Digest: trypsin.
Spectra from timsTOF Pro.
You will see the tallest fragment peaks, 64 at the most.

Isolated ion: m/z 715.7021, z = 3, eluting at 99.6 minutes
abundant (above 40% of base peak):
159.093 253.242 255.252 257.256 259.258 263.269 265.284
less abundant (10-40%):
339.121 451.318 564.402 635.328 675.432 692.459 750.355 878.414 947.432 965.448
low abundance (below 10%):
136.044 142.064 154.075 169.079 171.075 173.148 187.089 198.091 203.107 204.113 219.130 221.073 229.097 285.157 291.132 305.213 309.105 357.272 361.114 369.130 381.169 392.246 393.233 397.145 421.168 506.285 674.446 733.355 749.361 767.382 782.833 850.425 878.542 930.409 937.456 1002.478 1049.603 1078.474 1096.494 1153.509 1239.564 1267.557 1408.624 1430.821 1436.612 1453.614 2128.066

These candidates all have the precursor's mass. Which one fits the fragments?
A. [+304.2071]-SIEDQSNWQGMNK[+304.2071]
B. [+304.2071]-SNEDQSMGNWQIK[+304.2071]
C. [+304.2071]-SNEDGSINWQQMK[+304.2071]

(B)
Matched ions (b and y): 2 for A, 15 for B and 5 for C.

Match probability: 99%
Annotation: 159.093 -> imm(W), 564.402 -> y2+, 750.355 -> b4+, 451.318 -> y1+, 965.448 -> b6+, 692.459 -> y3+, 947.432 -> b6-H2O+, 878.414 -> b5+, 635.328 -> b3+, 675.432 -> y3-NH3+, 1453.614 -> b10+, 506.285 -> b2+, 1436.612 -> b10-NH3+, 305.213 -> intact tag, 878.542 -> y4+, 1153.509 -> b8+, 1267.557 -> b9+, 1096.494 -> b7+, 850.425 -> a5+, 937.456 -> a6+, 392.246 -> b1+, 1078.474 -> b7-H2O+, 674.446 -> y3-H2O+, 1049.603 -> y6+